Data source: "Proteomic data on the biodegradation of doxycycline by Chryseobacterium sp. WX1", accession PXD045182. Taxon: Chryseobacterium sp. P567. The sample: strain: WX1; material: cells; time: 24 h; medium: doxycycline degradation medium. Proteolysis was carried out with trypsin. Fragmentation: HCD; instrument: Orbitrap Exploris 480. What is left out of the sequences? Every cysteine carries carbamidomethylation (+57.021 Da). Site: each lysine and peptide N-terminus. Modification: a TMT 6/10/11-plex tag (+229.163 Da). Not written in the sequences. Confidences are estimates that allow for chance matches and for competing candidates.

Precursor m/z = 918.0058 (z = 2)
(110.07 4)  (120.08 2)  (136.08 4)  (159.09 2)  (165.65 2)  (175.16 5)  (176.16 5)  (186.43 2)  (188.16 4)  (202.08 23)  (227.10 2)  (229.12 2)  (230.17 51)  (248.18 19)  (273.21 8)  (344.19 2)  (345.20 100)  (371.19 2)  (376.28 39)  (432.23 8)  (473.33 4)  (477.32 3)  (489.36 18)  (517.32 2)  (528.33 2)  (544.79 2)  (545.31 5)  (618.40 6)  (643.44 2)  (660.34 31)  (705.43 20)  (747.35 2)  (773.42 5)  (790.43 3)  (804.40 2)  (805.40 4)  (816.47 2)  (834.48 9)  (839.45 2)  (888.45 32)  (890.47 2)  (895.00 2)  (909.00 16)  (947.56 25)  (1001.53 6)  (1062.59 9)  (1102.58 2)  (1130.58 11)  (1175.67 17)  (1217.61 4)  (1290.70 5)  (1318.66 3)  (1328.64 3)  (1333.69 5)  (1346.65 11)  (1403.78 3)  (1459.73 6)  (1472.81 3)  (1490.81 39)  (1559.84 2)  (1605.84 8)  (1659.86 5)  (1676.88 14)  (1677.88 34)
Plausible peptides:
  N(+0.98)SLDLDLESEIK | 99%
Modified residues: deamidation on N1
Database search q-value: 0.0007
Protein: DinB family protein (EU348_14585, A0A411DPV2)
Residues: 71-82
Ions assigned: 376.28: y1, 489.36: y2, 618.40: y3, 705.43: y4, 834.48: y5, 947.56: y6, 1062.59: y7, 1175.67: y8, 1290.70: y9, 1403.78: y10, 1490.81: y11, 345.20: b1, 432.23: b2, 545.31: b3, 660.34: b4, 773.42: b5, 888.45: b6, 1001.53: b7, 1130.58: b8, 1217.61: b9, 1346.65: b10, 1459.73: b11, 816.47: y5-H2O, 1472.81: y11-H2O, 1328.64: b10-H2O, 517.32: a3, 1102.58: a8, 1318.66: a10, 909.00: precursor-H2O 2+, 229.12: internal LD, 230.17: whole tag